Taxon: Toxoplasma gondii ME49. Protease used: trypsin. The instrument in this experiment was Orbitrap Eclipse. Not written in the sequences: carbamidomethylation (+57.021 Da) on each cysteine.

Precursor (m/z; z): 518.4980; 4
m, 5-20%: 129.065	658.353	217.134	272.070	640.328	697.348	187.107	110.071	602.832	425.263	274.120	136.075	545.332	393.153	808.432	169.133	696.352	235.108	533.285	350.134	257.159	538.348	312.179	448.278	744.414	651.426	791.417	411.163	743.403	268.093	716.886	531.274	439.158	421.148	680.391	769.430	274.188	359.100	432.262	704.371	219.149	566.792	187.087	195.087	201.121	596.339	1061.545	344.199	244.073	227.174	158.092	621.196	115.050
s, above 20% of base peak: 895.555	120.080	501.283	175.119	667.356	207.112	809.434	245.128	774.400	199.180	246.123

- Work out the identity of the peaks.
  895.555 [y7], 120.080 [imm. F], 175.119 [y1], 667.356 [y11++], 774.400 [y13++], 658.353 [y11-H2O++], 272.070 [b2-H2O], 110.071 [imm. H], 602.832 [y10++], 425.263 [y3], 350.134 [SFD internal], 538.348 [y4], 312.179 [y2], 448.278 [y7++], 651.426 [y5], 716.886 [y12++], 439.158 [EDGH internal], 359.100 [b3-H2O], 158.092 [y1-NH3], 621.196 [b5-H2O]

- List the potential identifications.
  ECSFDVEDGHPFLLLHR - 99%

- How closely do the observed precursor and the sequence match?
  Error in ppm: 0.0 (calculated m/z 518.4980).

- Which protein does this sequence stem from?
  histone acetyltransferase (HAT1, A0A125YLW9), residues 215 to 231.